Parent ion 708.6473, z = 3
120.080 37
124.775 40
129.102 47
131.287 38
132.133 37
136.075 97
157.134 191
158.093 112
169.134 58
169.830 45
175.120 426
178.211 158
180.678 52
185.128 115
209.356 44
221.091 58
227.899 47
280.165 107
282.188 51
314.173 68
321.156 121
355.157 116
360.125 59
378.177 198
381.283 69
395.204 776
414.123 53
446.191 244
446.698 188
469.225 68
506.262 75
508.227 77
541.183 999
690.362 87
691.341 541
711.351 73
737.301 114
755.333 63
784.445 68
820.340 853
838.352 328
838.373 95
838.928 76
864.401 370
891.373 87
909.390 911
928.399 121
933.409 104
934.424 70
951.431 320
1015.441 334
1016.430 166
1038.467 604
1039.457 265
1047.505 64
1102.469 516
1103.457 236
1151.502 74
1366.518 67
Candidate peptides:
- HC(cam)DQPVTAISSGC(cam)ELFM(ox)R - secure, 99%
Modified residues: carbamidomethylation on C2, carbamidomethylation on C13 and oxidation on M17
Formula: C87H138N26O30S3
Precursor mass error: -1.6 ppm
Explained intensity: 60%
Bond coverage: 10 of 17
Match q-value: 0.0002
Observed mass: 2122.920 Da
Annotation:
ion	m/z
imm F	120.080
internal AI-CO	157.134
y1-NH3	158.093
y1	175.120
internal AI	185.128
b8-H2O^2	446.191
y3	469.225
y8^2	508.227
b4	541.183
y5	711.351
b6	737.301
b7-H2O	820.340
b7	838.352
y7-CH4SO	864.401
b8-H2O	891.373
b8	909.390
y7	928.399
y8-CH4SO	951.431
y8	1015.441
y9-CH4SO	1038.467
y9	1102.469

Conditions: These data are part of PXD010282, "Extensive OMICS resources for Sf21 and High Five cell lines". The study's record names Spodoptera frugiperda and Trichoplusia ni. Experimental condition: strain: High Five; material: cells; extract: tryptic peptides, high pH reversed-phase prefractionated; method: MaxQuant Andromeda peak list, HCD FTMS. Proteins were proteolysed with trypsin. Fragment m/z values are singly charged equivalents where a charge could be assigned, and as recorded otherwise.